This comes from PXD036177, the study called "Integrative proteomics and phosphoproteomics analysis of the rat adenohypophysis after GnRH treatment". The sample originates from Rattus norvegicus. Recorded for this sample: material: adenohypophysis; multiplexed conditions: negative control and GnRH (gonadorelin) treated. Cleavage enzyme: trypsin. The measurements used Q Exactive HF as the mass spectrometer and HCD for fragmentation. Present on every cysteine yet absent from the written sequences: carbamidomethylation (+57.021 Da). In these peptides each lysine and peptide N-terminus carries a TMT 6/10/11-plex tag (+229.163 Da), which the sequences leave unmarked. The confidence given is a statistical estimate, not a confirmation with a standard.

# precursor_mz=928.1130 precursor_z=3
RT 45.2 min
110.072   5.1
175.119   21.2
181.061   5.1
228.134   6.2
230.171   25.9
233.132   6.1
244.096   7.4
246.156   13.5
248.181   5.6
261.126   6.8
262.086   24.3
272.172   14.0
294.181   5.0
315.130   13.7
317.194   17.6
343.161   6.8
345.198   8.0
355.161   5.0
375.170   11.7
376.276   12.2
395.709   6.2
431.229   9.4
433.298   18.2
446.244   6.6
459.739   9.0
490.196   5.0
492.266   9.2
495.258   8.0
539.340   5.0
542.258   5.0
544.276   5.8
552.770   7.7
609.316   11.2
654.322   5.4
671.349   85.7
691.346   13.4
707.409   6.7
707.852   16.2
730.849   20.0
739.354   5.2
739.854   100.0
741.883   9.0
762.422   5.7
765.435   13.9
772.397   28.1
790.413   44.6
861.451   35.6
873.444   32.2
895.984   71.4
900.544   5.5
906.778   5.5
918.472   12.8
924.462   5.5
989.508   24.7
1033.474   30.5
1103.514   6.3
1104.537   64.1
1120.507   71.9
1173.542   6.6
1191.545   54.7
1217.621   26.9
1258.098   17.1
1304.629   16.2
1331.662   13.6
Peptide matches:
* PGCFVAGADINM(+15.99)LASCTTPQEAAR (prob. 99%)
Modified residues: oxidation on M12 | Intensity explained: 64% | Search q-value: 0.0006 | Precursor neutral mass: 2781.317 Da | Order not fixed by the main ion series: P1-C3, P19-E21
Peak labels:
175.119	y1
228.134	internal-IN
230.171	tag ion
233.132	internal-M(+15.99)L-CO
244.096	internal-GAD
246.156	y2
261.126	internal-M(+15.99)L
262.086	internal-NM(+15.99)
315.130	internal-AGAD
317.194	y3
343.161	internal-DIN
355.161	internal-PQE
375.170	internal-INM(+15.99)
490.196	internal-DINM(+15.99)
544.276	b3
654.322	y6-NH3
671.349	y6
691.346	b4
762.422	a5
772.397	y7
790.413	b5
861.451	b6
873.444	y8
906.778	precursor-CH4SO+++
918.472	b7
989.508	b8
1033.474	y9
1104.537	b9
1120.507	y10
1173.542	y11-H2O
1191.545	y11
1217.621	b10
1304.629	y12
1331.662	b11